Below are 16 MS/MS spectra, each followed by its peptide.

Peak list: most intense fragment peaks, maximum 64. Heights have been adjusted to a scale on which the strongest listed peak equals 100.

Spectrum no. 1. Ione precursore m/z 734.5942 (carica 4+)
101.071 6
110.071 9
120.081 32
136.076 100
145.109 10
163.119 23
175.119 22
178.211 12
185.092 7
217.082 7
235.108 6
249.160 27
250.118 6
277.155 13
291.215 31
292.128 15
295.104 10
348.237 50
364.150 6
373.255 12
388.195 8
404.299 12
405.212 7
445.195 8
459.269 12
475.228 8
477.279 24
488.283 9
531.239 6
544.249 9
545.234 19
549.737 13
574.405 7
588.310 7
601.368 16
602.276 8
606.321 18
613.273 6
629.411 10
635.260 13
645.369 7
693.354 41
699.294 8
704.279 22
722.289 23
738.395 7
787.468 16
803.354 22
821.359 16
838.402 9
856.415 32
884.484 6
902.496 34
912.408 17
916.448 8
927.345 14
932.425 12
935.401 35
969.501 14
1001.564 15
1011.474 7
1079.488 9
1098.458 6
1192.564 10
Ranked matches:
- [+144.1021]-NESC[+57.0215]SVNYTTDFIYQLYSEEGK[+144.1021] 99%
Mass error: +0.1 ppm
Bond coverage: 14 of 21
Assigned peaks:
| m/z | ion |
|---|---|
| 136.08 | immonium Y |
| 348.24 | y2+ |
| 693.35 | y5+ |
| 935.40 | b7+ |
| 856.42 | y6+ |
| 120.08 | immonium F |
| 291.22 | y1+ |
| 249.16 | IY-CO internal |
| 477.28 | y3+ |
| 722.29 | b5+ |
| 704.28 | b5-H2O+ |
| 803.35 | b6-H2O+ |
| 606.32 | y4+ |
| 821.36 | b6+ |
| 292.13 | YQ internal |
| 969.50 | y7+ |
| 635.26 | b4+ |
| 277.16 | IY internal |
| 459.27 | y3-H2O+ |
| 145.11 | cleaved tag |
| 838.40 | y6-H2O+ |
| 388.20 | b2+ |
| 475.23 | b3+ |
| 405.21 | IYQ internal |
| 588.31 | y4-H2O+ |
| 217.08 | ES internal |
| 364.15 | TDF internal |
| 1098.46 | b8+ |
| 101.07 | immonium Q |

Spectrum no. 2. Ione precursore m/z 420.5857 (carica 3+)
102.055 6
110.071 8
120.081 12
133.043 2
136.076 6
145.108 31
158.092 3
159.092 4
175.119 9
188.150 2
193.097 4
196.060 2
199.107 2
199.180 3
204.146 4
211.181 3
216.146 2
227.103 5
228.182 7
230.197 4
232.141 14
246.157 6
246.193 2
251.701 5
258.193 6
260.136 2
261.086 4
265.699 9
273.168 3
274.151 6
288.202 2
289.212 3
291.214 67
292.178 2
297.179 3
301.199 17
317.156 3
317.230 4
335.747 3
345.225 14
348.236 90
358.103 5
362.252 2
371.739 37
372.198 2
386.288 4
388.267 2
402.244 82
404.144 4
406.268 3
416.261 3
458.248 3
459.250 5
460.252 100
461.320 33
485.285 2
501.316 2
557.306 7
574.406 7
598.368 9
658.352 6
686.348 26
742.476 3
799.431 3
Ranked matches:
- [+144.1021]-SIDPELLGK[+144.1021] 99%
Mass error: -1.9 ppm
Bond coverage: 8 of 8
Assigned peaks:
| m/z | ion |
|---|---|
| 460.25 | b3+ |
| 348.24 | y2+ |
| 291.21 | y1+ |
| 461.32 | y3+ |
| 145.11 | cleaved tag |
| 686.35 | b5+ |
| 232.14 | b1+ |
| 345.23 | b2+ |
| 574.41 | y4+ |
| 557.31 | b4+ |
| 102.06 | immonium E |
| 658.35 | a5+ |
| 227.10 | PE internal |
| 317.23 | a2+ |
| 204.15 | a1+ |
| 799.43 | b6+ |
| 199.11 | PE-CO internal |

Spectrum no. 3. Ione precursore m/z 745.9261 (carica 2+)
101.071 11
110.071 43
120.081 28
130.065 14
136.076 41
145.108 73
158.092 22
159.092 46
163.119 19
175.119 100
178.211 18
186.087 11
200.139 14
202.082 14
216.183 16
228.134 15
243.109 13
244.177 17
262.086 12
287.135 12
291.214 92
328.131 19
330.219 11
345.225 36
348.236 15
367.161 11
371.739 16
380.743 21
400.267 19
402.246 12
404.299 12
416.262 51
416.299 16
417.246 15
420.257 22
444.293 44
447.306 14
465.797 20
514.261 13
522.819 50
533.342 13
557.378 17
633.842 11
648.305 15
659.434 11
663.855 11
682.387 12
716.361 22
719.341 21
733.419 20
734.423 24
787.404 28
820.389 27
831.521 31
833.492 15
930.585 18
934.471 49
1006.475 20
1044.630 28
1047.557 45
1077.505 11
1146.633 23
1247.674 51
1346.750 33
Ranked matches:
- [+144.1021]-VTVLFAGQNIER 99%
Mass error: +0.1 ppm
Bond coverage: 8 of 11
Assigned peaks:
| m/z | ion |
|---|---|
| 175.12 | y1+ |
| 145.11 | cleaved tag |
| 1247.67 | y11+ |
| 934.47 | y8+ |
| 1047.56 | y9+ |
| 444.29 | b3+ |
| 345.23 | b2+ |
| 120.08 | immonium F |
| 787.40 | y7+ |
| 1146.63 | y10+ |
| 716.36 | y6+ |
| 158.09 | y1-NH3+ |
| 244.18 | b1+ |
| 557.38 | b4+ |
| 416.30 | a3+ |
| 216.18 | a1+ |
| 417.25 | y3+ |
| 514.26 | y4-NH3+ |
| 287.14 | y2-NH3+ |
| 101.07 | immonium Q |

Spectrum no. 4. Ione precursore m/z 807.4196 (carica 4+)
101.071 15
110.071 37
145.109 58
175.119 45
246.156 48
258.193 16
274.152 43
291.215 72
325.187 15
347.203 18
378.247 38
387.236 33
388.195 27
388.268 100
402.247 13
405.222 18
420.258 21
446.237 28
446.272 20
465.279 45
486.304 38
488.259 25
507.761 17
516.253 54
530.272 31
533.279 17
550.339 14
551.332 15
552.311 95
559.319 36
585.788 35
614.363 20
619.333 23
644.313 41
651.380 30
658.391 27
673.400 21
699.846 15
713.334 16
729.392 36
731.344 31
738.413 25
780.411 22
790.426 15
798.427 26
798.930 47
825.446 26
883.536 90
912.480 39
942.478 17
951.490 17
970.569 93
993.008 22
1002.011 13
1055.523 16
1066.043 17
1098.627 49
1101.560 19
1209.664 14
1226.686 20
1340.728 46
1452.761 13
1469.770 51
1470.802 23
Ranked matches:
- [+144.1021]-IEVQDSSGGTTALRPSASTQALSSSVSSSK[+144.1021] 99%
Mass error: -2.3 ppm
Bond coverage: 18 of 29
Assigned peaks:
| m/z | ion |
|---|---|
| 552.31 | y4+ |
| 291.22 | y1+ |
| 145.11 | cleaved tag |
| 465.28 | y3+ |
| 912.48 | y8+ |
| 486.30 | b3+ |
| 378.25 | y2+ |
| 729.39 | b5+ |
| 387.24 | b2+ |
| 651.38 | y5+ |
| 825.45 | y7+ |
| 738.41 | y6+ |
| 993.01 | b19-H2O++ |
| 780.41 | b14++ |
| 614.36 | b4+ |
| 1101.56 | b21++ |
| 1066.04 | b20++ |
| 951.49 | b18++ |
| 258.19 | b1+ |
| 101.07 | immonium Q |
| 1002.01 | b19++ |

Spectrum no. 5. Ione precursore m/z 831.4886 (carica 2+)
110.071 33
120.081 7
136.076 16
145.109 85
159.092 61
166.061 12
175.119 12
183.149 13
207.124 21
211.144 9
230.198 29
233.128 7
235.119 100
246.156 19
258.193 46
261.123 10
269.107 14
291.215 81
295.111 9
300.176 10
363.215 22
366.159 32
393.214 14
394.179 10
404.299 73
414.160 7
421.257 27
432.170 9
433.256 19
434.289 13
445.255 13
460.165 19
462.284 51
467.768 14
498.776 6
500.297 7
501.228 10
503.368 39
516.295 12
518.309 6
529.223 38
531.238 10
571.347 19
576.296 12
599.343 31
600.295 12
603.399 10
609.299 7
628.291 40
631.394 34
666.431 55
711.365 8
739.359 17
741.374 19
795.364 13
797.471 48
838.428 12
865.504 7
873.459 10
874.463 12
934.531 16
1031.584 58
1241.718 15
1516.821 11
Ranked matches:
- [+144.1021]-IYPLPHMYVIK[+144.1021] 99%
Mass error: +0.5 ppm
Bond coverage: 10 of 10
Assigned peaks:
| m/z | ion |
|---|---|
| 235.12 | PH internal |
| 145.11 | cleaved tag |
| 291.22 | y1+ |
| 404.30 | y2+ |
| 1031.58 | y7+ |
| 666.43 | y4+ |
| 797.47 | y5+ |
| 258.19 | b1+ |
| 628.29 | PHMYV internal |
| 503.37 | y3+ |
| 529.22 | PHMY internal |
| 631.39 | b4+ |
| 110.07 | immonium H |
| 366.16 | PHM internal |
| 230.20 | a1+ |
| 421.26 | b2+ |
| 207.12 | PH-CO internal |
| 433.26 | b6++ |
| 741.37 | PHMYVI internal |
| 739.36 | PLPHMY internal |
| 136.08 | immonium Y |
| 934.53 | y6+ |
| 1241.72 | y9+ |
| 269.11 | HM internal |
| 467.77 | y6++ |
| 445.26 | PLPH internal |
| 183.15 | PL-CO internal |
| 576.30 | PLPHM internal |
| 516.30 | y7++ |
| 261.12 | YP internal |
| 394.18 | MYV internal |
| 531.24 | HMYV internal |
| 603.40 | a4+ |
| 295.11 | MY internal |
| 432.17 | HMY internal |
| 211.14 | PL internal |
| 500.30 | b3-H2O+ |
| 865.50 | b6+ |
| 233.13 | YP-CO internal |
| 518.31 | b3+ |
| 498.78 | b7++ |

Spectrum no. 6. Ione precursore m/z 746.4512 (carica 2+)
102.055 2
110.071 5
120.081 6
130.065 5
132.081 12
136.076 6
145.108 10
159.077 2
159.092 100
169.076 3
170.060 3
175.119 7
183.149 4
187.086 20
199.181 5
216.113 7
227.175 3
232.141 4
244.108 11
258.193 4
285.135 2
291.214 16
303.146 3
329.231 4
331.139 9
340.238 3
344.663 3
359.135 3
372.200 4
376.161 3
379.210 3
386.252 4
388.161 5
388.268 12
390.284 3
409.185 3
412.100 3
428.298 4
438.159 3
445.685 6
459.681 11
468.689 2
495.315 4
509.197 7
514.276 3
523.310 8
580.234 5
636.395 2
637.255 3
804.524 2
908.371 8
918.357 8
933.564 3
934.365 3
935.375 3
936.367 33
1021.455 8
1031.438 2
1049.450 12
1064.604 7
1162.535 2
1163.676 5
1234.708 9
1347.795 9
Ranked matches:
- [+144.1021]-IAVMELFRPK[+144.1021] 99%
Mass error: -0.6 ppm
Bond coverage: 7 of 9
Assigned peaks:
| m/z | ion |
|---|---|
| 291.21 | y1+ |
| 388.27 | y2+ |
| 145.11 | cleaved tag |
| 1234.71 | y9+ |
| 1064.60 | y7+ |
| 120.08 | immonium F |
| 1163.68 | y8+ |
| 428.30 | b3+ |
| 258.19 | b1+ |
| 329.23 | b2+ |
| 933.56 | y6+ |
| 102.06 | immonium E |
| 804.52 | y5+ |

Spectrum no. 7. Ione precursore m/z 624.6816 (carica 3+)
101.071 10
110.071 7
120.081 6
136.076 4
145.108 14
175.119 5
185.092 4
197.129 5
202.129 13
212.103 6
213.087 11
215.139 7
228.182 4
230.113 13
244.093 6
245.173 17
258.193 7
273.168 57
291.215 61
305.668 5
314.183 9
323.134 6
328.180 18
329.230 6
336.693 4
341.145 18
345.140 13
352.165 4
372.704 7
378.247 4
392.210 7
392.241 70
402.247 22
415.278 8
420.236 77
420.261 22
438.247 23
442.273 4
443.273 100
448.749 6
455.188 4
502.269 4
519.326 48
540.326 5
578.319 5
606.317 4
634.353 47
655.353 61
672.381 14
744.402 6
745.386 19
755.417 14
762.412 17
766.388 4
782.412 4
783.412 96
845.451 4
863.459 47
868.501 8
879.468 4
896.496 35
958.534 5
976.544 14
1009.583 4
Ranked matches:
- [+144.1021]-IANPDQLLTQDVEK[+144.1021] 99%
Mass error: -0.8 ppm
Bond coverage: 13 of 13
Assigned peaks:
| m/z | ion |
|---|---|
| 443.27 | b3+ |
| 783.41 | b6+ |
| 291.22 | y1+ |
| 655.35 | b5+ |
| 519.33 | y3+ |
| 863.46 | y6+ |
| 634.35 | y4+ |
| 896.50 | b7+ |
| 420.26 | y2+ |
| 402.25 | y2-H2O+ |
| 745.39 | y5-NH3+ |
| 341.15 | PDQ internal |
| 762.41 | y5+ |
| 145.11 | cleaved tag |
| 755.42 | a6+ |
| 976.54 | y7+ |
| 345.14 | TQD internal |
| 230.11 | TQ internal |
| 213.09 | PD internal |
| 101.07 | immonium Q |
| 868.50 | a7+ |
| 415.28 | a3+ |
| 215.14 | LT internal |
| 258.19 | b1+ |
| 372.70 | y5-H2O++ |
| 244.09 | DQ internal |
| 329.23 | b2+ |
| 744.40 | y5-H2O+ |
| 212.10 | NP internal |
| 958.53 | y7-H2O+ |
| 540.33 | b4+ |
| 197.13 | LT-H2O internal |
| 845.45 | y6-H2O+ |
| 1009.58 | b8+ |
| 879.47 | b7-NH3+ |
| 766.39 | b6-NH3+ |
| 185.09 | PD-CO internal |
| 455.19 | NPDQ internal |

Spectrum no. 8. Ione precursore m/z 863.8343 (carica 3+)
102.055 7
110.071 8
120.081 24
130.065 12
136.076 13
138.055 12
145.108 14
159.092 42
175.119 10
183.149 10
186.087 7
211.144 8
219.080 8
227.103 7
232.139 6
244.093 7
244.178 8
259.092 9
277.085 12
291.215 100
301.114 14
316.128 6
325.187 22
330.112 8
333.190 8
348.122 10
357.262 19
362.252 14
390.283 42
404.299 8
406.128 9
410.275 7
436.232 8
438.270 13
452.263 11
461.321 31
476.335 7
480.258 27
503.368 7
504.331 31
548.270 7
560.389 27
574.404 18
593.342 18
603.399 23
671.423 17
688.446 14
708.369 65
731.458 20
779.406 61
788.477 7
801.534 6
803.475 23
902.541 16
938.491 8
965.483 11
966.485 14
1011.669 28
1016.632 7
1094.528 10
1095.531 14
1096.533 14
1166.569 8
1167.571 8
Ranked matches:
- [+144.1021]-VIFVQGGGSGQFSAVPLNLIGLK[+144.1021] 95%
Mass error: -4.7 ppm
Bond coverage: 12 of 22
Assigned peaks:
| m/z | ion |
|---|---|
| 291.22 | y1+ |
| 504.33 | b3+ |
| 461.32 | y3+ |
| 1011.67 | y8+ |
| 120.08 | immonium F |
| 603.40 | b4+ |
| 325.19 | PLN internal |
| 731.46 | b5+ |
| 357.26 | b2+ |
| 574.40 | y4+ |
| 145.11 | cleaved tag |
| 438.27 | PLNL internal |
| 404.30 | y2+ |
| 244.18 | b1+ |
| 788.48 | b6+ |
| 476.34 | a3+ |
| 801.53 | y6+ |

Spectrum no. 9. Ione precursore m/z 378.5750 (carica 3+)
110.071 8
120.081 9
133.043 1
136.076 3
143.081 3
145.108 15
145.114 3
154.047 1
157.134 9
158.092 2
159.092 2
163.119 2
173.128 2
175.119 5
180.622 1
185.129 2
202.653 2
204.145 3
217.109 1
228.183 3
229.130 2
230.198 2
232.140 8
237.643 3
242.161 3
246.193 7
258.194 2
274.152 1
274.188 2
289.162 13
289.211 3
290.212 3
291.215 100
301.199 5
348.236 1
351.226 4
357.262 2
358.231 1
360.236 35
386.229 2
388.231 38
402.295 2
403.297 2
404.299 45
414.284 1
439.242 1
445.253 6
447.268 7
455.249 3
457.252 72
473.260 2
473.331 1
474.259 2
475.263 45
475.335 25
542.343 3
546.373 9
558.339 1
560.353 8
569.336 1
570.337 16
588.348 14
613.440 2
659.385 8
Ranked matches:
- [+144.1021]-SGVSLAALK[+144.1021] 99%
Mass error: -2.4 ppm
Bond coverage: 8 of 8
Assigned peaks:
| m/z | ion |
|---|---|
| 291.22 | y1+ |
| 457.25 | b4-H2O+ |
| 475.26 | b4+ |
| 404.30 | y2+ |
| 388.23 | b3+ |
| 360.24 | a3+ |
| 475.34 | y3+ |
| 570.34 | b5-H2O+ |
| 145.11 | cleaved tag |
| 588.35 | b5+ |
| 289.16 | b2+ |
| 546.37 | y4+ |
| 157.13 | LA-CO internal |
| 659.39 | b6+ |
| 232.14 | b1+ |
| 560.35 | a5+ |
| 447.27 | a4+ |
| 143.08 | AA internal |
| 204.15 | a1+ |
| 274.19 | y1-NH3+ |
| 185.13 | LA internal |
| 202.65 | y2++ |

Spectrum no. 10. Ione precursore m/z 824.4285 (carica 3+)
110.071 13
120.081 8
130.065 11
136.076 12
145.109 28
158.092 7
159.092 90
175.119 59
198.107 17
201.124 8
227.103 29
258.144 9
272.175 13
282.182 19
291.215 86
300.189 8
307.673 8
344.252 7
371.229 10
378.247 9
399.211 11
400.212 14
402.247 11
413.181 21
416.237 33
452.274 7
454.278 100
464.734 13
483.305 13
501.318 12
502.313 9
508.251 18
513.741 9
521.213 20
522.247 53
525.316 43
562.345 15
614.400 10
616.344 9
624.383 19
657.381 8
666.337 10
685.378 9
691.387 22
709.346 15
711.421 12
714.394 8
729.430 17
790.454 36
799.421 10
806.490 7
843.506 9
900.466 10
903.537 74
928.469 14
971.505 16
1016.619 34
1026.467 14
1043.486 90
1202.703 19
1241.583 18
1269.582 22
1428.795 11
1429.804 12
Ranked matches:
- [+144.1021]-RDPTANEDPEWILVEK[+144.1021]DR 99%
Mass error: -2.4 ppm
Bond coverage: 13 of 17
Assigned peaks:
| m/z | ion |
|---|---|
| 1043.49 | b8+ |
| 159.09 | immonium W |
| 903.54 | y6+ |
| 175.12 | y1+ |
| 522.25 | b8++ |
| 790.45 | y5+ |
| 1016.62 | y7+ |
| 416.24 | b2+ |
| 227.10 | PE internal |
| 145.11 | cleaved tag |
| 1269.58 | b10+ |
| 691.39 | y4+ |
| 413.18 | PEW internal |
| 1202.70 | y8+ |
| 1241.58 | a10+ |
| 562.35 | y3+ |
| 400.21 | b6++ |
| 1026.47 | b8-NH3+ |
| 928.47 | b7+ |
| 464.73 | b7++ |
| 483.31 | VEK[+144.1021]-H2O internal |
| 1429.80 | y10+ 13C |
| 501.32 | VEK[+144.1021] internal |
| 399.21 | b2-NH3+ |
| 402.25 | EK[+144.1021] internal |
| 1428.80 | y10+ |
| 614.40 | LVEK[+144.1021] internal |
| 799.42 | b6+ |
| 900.47 | a7+ |
| 616.34 | VEK[+144.1021]D internal |
| 685.38 | b5+ |
| 657.38 | a5+ |
| 307.67 | b4++ |
| 452.27 | y6++ |
| 158.09 | y1-NH3+ |

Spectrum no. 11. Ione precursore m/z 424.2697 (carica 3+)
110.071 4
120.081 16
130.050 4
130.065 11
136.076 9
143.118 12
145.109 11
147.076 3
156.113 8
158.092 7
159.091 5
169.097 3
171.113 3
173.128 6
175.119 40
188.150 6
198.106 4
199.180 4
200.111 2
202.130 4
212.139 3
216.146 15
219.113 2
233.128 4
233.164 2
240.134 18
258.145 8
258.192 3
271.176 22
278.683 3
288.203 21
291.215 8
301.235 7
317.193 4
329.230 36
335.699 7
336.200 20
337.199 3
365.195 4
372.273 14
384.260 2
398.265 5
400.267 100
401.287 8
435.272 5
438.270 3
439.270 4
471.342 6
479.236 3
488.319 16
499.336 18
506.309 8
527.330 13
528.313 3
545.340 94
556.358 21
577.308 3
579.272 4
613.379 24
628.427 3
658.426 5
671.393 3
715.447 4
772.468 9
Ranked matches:
- [+144.1021]-ALAVGGLGSIIR 99%
Mass error: -1.4 ppm
Bond coverage: 11 of 11
Assigned peaks:
| m/z | ion |
|---|---|
| 400.27 | b3+ |
| 545.34 | y5+ |
| 175.12 | y1+ |
| 329.23 | b2+ |
| 613.38 | b6+ |
| 271.18 | y2-NH3+ |
| 556.36 | b5+ |
| 288.20 | y2+ |
| 499.34 | b4+ |
| 240.13 | LGS-H2O internal |
| 488.32 | y4+ |
| 216.15 | b1+ |
| 372.27 | a3+ |
| 527.33 | y5-H2O+ |
| 143.12 | AV-CO internal |
| 145.11 | cleaved tag |
| 772.47 | y8+ |
| 401.29 | y3+ |
| 258.15 | LGS internal |
| 158.09 | y1-NH3+ |
| 301.24 | a2+ |
| 471.34 | a4+ |
| 188.15 | a1+ |
| 658.43 | y6+ |
| 715.45 | y7+ |
| 528.31 | y5-NH3+ |
| 171.11 | AV internal |
| 384.26 | y3-NH3+ |

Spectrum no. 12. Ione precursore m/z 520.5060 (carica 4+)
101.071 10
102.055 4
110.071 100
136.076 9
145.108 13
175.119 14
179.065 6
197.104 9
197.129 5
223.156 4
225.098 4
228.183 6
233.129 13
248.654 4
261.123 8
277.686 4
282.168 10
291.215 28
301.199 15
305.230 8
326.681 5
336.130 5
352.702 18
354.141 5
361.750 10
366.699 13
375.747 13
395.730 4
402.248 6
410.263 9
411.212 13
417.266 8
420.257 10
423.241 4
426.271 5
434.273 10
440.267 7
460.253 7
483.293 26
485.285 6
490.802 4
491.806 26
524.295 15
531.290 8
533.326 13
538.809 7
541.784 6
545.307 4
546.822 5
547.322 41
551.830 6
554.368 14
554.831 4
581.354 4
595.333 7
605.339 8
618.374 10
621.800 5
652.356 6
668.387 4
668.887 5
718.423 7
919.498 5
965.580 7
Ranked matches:
- [+144.1021]-HELQANC[+57.0215]YEEVK[+144.1021]DR 90%
Mass error: -7.0 ppm
Bond coverage: 9 of 13
Assigned peaks:
| m/z | ion |
|---|---|
| 110.07 | immonium H |
| 524.30 | b3+ |
| 175.12 | y1+ |
| 145.11 | cleaved tag |
| 411.21 | b2+ |
| 101.07 | immonium Q |
| 282.17 | b1+ |
| 197.10 | b2-H2O++ |
| 136.08 | immonium Y |
| 460.25 | y6++ |
| 541.78 | y7++ |
| 652.36 | b4+ |
| 326.68 | b4++ |
| 919.50 | y6+ |
| 621.80 | y8++ |
| 102.06 | immonium E |
| 395.73 | y5++ |

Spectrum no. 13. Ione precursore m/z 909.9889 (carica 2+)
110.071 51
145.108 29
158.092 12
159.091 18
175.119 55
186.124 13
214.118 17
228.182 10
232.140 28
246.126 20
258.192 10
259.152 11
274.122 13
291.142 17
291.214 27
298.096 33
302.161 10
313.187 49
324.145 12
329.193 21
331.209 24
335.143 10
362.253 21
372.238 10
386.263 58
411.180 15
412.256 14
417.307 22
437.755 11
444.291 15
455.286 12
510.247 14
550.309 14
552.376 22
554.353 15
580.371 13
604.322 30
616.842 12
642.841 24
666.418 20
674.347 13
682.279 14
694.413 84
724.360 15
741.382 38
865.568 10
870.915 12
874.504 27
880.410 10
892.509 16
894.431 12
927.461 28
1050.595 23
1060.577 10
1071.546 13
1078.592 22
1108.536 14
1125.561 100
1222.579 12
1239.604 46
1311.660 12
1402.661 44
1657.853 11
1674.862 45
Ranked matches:
- [+144.1021]-K[+144.1021]YNPTWHC[+57.0215]IVGR 99%
Mass error: +1.6 ppm
Bond coverage: 10 of 11
Assigned peaks:
| m/z | ion |
|---|---|
| 1125.56 | y9+ |
| 694.41 | b3+ |
| 175.12 | y1+ |
| 110.07 | immonium H |
| 1239.60 | y10+ |
| 1402.66 | y11+ |
| 741.38 | y6+ |
| 298.10 | HC[+57.0215] internal |
| 604.32 | y5+ |
| 145.11 | cleaved tag |
| 927.46 | y7+ |
| 232.14 | y2+ |
| 874.50 | b5-H2O+ |
| 331.21 | y3+ |
| 1050.60 | a6+ |
| 417.31 | b1+ |
| 552.38 | a2+ |
| 1078.59 | b6+ |
| 666.42 | a3+ |
| 246.13 | C[+57.0215]I-CO internal |
| 159.09 | immonium W |
| 892.51 | b5+ |
| 411.18 | HC[+57.0215]I internal |
| 724.36 | y6-NH3+ |
| 444.29 | y4+ |
| 510.25 | HC[+57.0215]IV internal |
| 1108.54 | y9-NH3+ |
| 682.28 | PTWHC[+57.0215] internal |
| 580.37 | b2+ |
| 274.12 | C[+57.0215]I internal |
| 158.09 | y1-NH3+ |
| 1222.58 | y10-NH3+ |
| 324.15 | WH internal |
| 1060.58 | b6-H2O+ |

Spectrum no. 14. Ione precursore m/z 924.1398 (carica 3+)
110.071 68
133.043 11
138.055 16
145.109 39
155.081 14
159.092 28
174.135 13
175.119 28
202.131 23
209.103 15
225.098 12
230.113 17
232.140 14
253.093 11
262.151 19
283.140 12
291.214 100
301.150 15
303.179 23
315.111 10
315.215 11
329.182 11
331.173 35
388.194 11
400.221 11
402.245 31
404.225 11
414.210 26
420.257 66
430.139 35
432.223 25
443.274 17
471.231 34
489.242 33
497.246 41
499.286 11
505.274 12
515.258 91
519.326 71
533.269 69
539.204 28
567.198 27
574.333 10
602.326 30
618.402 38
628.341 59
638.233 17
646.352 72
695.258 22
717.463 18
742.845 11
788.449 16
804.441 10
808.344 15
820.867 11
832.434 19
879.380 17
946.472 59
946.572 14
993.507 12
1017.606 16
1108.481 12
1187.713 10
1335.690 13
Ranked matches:
- [+144.1021]-GETTLWNPGC[+57.0215]DHAGIATQVVVEK[+144.1021] 99%
Mass error: -0.9 ppm
Bond coverage: 15 of 22
Assigned peaks:
| m/z | ion |
|---|---|
| 291.21 | y1+ |
| 515.26 | b4-H2O+ |
| 646.35 | b5+ |
| 519.33 | y3+ |
| 533.27 | b4+ |
| 110.07 | immonium H |
| 420.26 | y2+ |
| 946.47 | b7+ |
| 628.34 | b5-H2O+ |
| 145.11 | cleaved tag |
| 331.17 | b2+ |
| 430.14 | PGC[+57.0215]D internal |
| 402.25 | y2-H2O+ |
| 159.09 | immonium W |
| 567.20 | PGC[+57.0215]DH internal |
| 414.21 | b3-H2O+ |
| 432.22 | b3+ |
| 202.13 | b1+ |
| 303.18 | a2+ |
| 832.43 | b6+ |
| 717.46 | y5+ |
| 638.23 | PGC[+57.0215]DHA internal |
| 230.11 | TQ internal |
| 1017.61 | y8+ |
| 209.10 | HA internal |
| 301.15 | ATQ internal |
| 946.57 | y7+ |
| 155.08 | PG internal |
| 174.14 | a1+ |
| 225.10 | DH-CO internal |
| 505.27 | a4+ |
| 283.14 | ATQ-H2O internal |
| 133.04 | immonium C(cam) |
| 253.09 | DH internal |
| 820.87 | b14++ |
| 400.22 | ATQV internal |
| 329.18 | TQV internal |
| 404.23 | a3+ |
| 315.11 | PGC[+57.0215] internal |
| 1187.71 | y10+ |
| 804.44 | a6+ |

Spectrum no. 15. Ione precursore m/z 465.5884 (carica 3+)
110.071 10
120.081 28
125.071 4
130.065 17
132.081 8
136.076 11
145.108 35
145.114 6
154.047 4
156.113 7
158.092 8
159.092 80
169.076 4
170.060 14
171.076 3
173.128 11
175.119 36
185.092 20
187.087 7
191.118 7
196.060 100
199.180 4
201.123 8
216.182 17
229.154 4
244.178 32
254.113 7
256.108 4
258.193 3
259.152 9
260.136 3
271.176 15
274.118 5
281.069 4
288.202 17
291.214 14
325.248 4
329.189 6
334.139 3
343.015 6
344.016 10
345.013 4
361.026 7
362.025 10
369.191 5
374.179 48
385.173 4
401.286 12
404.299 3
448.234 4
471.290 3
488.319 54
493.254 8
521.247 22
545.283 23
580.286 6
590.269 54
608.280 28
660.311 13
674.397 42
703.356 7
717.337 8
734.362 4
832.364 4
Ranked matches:
- [+144.1021]-NDFSIWSILR 99%
Mass error: -3.0 ppm
Bond coverage: 9 of 9
Assigned peaks:
| m/z | ion |
|---|---|
| 159.09 | immonium W |
| 590.27 | b4-H2O+ |
| 488.32 | y4+ |
| 374.18 | b2+ |
| 674.40 | y5+ |
| 175.12 | y1+ |
| 145.11 | cleaved tag |
| 120.08 | immonium F |
| 608.28 | b4+ |
| 521.25 | b3+ |
| 288.20 | y2+ |
| 271.18 | y2-NH3+ |
| 401.29 | y3+ |
| 173.13 | SI-CO internal |
| 259.15 | b1+ |
| 493.25 | a3+ |
| 158.09 | y1-NH3+ |
| 201.12 | SI internal |
| 703.36 | b5-H2O+ |
| 329.19 | y5-NH3++ |
| 580.29 | a4+ |
| 274.12 | WS internal |
| 256.11 | WS-H2O internal |
| 471.29 | y4-NH3+ |

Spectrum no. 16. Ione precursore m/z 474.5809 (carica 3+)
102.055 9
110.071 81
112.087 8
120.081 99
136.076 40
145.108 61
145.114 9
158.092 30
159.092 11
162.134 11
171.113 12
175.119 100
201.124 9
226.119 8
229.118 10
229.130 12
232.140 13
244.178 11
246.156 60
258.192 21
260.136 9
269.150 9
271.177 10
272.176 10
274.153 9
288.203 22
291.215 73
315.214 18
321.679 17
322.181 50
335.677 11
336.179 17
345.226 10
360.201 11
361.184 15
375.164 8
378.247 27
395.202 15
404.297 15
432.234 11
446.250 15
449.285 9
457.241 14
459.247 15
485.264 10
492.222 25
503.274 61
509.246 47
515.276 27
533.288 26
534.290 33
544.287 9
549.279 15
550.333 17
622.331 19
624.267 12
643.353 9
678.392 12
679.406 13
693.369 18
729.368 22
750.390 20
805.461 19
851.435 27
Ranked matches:
- [+144.1021]-WTAPEALNYGR 99%
Mass error: -0.9 ppm
Bond coverage: 8 of 10
Assigned peaks:
| m/z | ion |
|---|---|
| 175.12 | y1+ |
| 503.27 | b3+ |
| 145.11 | cleaved tag |
| 509.25 | y4+ |
| 136.08 | immonium Y |
| 158.09 | y1-NH3+ |
| 492.22 | y4-NH3+ |
| 729.37 | b5+ |
| 622.33 | y5+ |
| 693.37 | y6+ |
| 395.20 | y3+ |
| 232.14 | y2+ |
| 432.23 | b2+ |
| 159.09 | immonium W |
| 485.26 | b3-H2O+ |
| 102.06 | immonium E |
| 112.09 | immonium R-NH3 |

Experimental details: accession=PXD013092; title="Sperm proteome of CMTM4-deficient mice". Organism of origin: Mus musculus. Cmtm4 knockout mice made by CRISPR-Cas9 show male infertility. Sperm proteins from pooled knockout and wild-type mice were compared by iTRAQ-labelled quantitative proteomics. Sample details: material: sperm; itraq mix: Cmtm4 knockout and wild type. Protein digestion was performed with trypsin. Measurements were performed with Q Exactive as the instrument.